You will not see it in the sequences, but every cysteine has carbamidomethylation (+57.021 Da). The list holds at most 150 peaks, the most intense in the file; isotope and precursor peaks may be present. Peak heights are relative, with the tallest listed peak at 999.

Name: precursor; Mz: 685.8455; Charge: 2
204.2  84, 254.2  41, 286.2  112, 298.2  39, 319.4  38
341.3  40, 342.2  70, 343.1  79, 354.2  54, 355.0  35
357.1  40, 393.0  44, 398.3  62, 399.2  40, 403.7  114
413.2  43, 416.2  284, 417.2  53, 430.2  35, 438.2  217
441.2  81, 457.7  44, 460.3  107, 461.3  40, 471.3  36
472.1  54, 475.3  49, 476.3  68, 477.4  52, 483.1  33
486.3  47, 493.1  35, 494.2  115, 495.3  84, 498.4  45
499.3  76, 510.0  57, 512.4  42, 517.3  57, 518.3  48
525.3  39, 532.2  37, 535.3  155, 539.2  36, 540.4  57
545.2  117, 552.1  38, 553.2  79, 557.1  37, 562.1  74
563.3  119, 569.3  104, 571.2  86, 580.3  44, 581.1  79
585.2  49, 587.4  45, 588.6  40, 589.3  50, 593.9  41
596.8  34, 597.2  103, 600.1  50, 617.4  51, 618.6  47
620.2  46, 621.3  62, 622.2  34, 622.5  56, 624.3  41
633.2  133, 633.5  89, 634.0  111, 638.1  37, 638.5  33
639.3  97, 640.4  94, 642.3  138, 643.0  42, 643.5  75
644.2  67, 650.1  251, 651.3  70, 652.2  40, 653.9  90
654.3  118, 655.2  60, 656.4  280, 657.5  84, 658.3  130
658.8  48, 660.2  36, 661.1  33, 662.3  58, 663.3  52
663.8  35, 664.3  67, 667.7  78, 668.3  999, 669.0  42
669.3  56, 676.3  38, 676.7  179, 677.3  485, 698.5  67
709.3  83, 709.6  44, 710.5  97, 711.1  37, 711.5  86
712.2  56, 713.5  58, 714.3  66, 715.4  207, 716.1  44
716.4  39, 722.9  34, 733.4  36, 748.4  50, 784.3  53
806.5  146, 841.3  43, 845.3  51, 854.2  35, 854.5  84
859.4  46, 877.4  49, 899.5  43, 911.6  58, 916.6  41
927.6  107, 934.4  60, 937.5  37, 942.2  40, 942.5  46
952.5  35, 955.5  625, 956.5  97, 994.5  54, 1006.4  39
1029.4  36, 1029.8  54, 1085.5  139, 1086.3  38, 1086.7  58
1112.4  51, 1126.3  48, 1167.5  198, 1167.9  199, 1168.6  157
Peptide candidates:
1) (ac)-SRPTTAPTTPDGK | 99%
Mods: acetylation on the N-terminus
Precursor mass error: -5.3 ppm
Explained intensity: 24%
Cleavages seen: 5 of 12
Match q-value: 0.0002
Protein's organism: Prymnesium parvum
Measured neutral mass: 1369.676 Da
Ions assigned: 955.5 [b9] | 677.3 [p-H2O^2] | 416.2 [y4] | 656.4 [b6] | 715.4 [y7] | 1167.5 [b11] | 1085.5 [y11] | 286.2 [b2] | 956.5 [b9+i] | 639.3 [b6-NH3] | 854.5 [b8] | 657.5 [b6+i] | 204.2 [y2] | 499.3 [y5-H2O] | 517.3 [y5] | 417.2 [y4+i] | 1086.3 [y11+i] | 937.5 [b9-H2O]

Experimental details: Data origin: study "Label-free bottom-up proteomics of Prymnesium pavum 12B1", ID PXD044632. The biological material was derived from Prymnesium parvum. Conditions of this sample: strain: 12B1; material: lyophilized cell pellet; extract: tryptic peptides (urea/SDS lysate). Protease for the digest: trypsin. Mass spectrometer Orbitrap Fusion, fragmentation CID. The fragment scans are low resolution (about ±0.5 m/z).